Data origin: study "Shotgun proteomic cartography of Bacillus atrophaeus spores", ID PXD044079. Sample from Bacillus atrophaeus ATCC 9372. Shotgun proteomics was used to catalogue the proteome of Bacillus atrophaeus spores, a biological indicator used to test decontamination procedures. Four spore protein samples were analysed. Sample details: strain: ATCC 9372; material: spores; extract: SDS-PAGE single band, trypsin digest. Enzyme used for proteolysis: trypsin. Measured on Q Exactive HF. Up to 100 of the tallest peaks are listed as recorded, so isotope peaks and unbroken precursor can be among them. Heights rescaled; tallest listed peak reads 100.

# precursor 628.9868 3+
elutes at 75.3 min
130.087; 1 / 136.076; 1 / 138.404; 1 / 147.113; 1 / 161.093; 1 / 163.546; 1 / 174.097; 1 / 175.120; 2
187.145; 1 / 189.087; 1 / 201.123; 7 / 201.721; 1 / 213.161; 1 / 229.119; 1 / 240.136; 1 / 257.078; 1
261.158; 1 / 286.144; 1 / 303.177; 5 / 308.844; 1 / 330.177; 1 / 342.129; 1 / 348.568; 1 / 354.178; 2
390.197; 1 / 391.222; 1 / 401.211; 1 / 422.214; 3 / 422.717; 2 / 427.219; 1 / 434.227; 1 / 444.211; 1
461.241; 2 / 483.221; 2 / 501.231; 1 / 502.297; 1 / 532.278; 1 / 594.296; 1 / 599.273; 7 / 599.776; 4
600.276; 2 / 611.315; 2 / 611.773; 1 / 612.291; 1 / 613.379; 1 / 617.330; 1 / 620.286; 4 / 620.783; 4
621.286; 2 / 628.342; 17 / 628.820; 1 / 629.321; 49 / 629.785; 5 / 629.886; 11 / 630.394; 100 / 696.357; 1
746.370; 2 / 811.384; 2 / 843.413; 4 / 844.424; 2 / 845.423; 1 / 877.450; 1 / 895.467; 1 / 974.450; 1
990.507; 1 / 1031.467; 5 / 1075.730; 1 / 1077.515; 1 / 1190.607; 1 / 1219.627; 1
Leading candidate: TSQLQHLSFPEDIQNK - 99%
Formula: C82H129N23O28; Bond coverage: 10 of 15; Species: Bacillus atrophaeus; Residues the ladder does not order: T1-S2, Q3-H6, I13-Q14
Explained peaks:
ion	m/z
y(1)-NH3	130.087
y(1)	147.113
a(2)	161.093
b(2)	189.087
y(2)	261.158
int. PED	342.129
y(7)++	422.214
y(7)++ iso1	422.717
y(4)	502.297
y(5)	617.330
y(6)	746.370
y(7)	843.413
b(8)-H2O	877.450
b(8)	895.467
y(8)	990.507
y(9)	1077.515
y(10)	1190.607